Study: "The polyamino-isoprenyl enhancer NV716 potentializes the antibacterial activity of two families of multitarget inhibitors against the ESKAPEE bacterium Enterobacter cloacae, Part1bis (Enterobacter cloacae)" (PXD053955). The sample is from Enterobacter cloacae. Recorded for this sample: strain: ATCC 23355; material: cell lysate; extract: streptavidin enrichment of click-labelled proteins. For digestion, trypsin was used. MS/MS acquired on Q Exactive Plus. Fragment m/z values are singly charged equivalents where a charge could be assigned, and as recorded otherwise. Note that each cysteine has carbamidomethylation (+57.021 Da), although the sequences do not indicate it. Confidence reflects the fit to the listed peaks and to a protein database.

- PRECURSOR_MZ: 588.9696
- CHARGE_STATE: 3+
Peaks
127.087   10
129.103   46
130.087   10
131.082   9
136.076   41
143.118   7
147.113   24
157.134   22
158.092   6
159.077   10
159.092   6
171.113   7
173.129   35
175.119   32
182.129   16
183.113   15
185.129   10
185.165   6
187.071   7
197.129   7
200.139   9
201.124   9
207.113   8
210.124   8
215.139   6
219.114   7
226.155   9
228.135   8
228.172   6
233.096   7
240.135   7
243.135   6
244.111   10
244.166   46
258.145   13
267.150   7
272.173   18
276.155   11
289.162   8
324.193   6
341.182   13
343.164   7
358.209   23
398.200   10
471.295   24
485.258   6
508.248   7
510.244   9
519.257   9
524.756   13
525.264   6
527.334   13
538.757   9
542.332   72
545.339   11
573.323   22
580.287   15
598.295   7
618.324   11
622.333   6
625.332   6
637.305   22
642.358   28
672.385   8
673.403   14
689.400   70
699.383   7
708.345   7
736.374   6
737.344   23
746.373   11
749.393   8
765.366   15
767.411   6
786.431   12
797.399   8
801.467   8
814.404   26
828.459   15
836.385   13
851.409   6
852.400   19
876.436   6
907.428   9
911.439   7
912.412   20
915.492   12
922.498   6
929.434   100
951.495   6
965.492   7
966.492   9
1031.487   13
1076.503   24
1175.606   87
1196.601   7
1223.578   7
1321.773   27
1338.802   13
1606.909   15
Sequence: KRLEN[Deamidated]GDDFFAINPK
Confidence: 0.95
Modified residues: deamidation on N5 | Precursor error: +1.5 ppm | Explained intensity: 39% | Order not fixed by the main ion series: K1-E4
Peak identities:
ion	m/z
b8	929.434
y5	542.332
y6	689.400
y1-H2O	129.103
y2	244.166
b5	642.358
b7	814.404
y1	147.113
b9	1076.503
y4	471.295
y3	358.209
b8-NH3	912.412
y9-H2O^2	524.756
y3-NH3	341.182
b4	527.334
y1-NH3	130.087
b9^2	538.757
y2-H2O	226.155
b6	699.383
b10	1223.578
y8	951.495
b5-NH3	625.332
y9-H2O^2 13C	525.264